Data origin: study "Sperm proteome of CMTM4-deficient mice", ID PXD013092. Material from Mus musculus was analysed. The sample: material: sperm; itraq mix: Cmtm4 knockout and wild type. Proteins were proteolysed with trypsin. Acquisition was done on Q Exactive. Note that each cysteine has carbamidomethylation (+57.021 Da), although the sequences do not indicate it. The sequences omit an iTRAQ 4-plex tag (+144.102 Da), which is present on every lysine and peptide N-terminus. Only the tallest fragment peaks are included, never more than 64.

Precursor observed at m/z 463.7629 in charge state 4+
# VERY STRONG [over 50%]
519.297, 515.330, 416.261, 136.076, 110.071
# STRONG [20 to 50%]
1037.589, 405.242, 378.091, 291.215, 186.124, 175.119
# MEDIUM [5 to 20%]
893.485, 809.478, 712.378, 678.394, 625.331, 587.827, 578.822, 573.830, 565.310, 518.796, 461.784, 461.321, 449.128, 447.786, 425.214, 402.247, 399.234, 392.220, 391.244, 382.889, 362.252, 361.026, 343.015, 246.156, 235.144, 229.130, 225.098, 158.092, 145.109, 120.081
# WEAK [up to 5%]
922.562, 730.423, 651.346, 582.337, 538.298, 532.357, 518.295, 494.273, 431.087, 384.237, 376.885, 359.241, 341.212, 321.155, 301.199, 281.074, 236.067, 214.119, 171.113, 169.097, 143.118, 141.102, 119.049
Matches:
#1 YKTQIDHYVGIAR (99%)
Modified residues: only the fixed ones
Formula: C79[13C]6H134N22[15N]2O22
Intensity explained: 64%
Backbone bonds with an ion: 10 of 12
Source protein: Reticulon-3 (Rtn3, Q9ES97)
Position in protein: 929-941
Fragment matches:
y1: 175.12
y2: 246.16
y3: 359.24
y4: 416.26
y5: 515.33
y6: 678.39
b3 2+: 341.21
b4: 809.48
b4 2+: 405.24
b5: 922.56
b5 2+: 461.78
b6: 1037.59
b6 2+: 519.30
b7 2+: 587.83
b7 3+: 392.22
y1-NH3: 158.09
y2-NH3: 229.13
y4-NH3: 399.23
b7-H2O 2+: 578.82
int. GI-CO: 143.12
int. GI: 171.11
imm H: 110.07
imm Y: 136.08
whole tag: 145.11